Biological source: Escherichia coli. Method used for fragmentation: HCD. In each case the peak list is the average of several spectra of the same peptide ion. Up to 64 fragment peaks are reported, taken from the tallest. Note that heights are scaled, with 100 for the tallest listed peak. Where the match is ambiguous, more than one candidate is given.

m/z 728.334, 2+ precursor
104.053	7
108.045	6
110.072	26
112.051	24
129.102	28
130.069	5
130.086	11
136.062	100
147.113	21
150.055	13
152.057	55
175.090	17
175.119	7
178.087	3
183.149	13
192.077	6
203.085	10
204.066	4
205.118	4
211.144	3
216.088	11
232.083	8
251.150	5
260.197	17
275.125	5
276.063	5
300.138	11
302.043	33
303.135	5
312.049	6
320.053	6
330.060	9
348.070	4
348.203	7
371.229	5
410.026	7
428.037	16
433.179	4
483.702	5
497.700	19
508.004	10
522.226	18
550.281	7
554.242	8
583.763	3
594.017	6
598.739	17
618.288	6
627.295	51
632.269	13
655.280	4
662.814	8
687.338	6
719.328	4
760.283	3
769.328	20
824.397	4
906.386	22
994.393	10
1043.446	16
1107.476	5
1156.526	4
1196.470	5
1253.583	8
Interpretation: MAPIHHHY(ph)ELK
Confidence in the match: high, 99%
Modifications: phosphorylation on Y8
Intensity explained: 49%
Protein match: Phospho-N-acetylmuramoyl-pentapeptide-transferase (mraY, P0A6W3)
Peak annotations: 627.295 [y9++], 129.102 [y1-H2O], 110.072 [Imm-H], 906.386 [y6], 147.113 [y1], 769.328 [y5], 522.226 [y7++], 260.197 [y2], 175.090 [a2], 598.739 [b9++], 1043.446 [y7], 183.149 [PI-CO internal], 632.269 [y4], 300.138 [b3], 130.086 [y1-NH3], 203.085 [b2], 662.814 [y10++], 1253.583 [y9], 104.053 [Imm-M], 348.203 [PIH internal], 550.281 [b5], 618.288 [y9-H2O++], 687.338 [b6], 275.125 [HH internal], 251.150 [IH internal], 371.229 [y3-H2O], 1196.470 [b9], 655.280 [b10++], 1156.526 [y8], 824.397 [b7], 719.328 [precursor-H2O++], 211.144 [PI internal]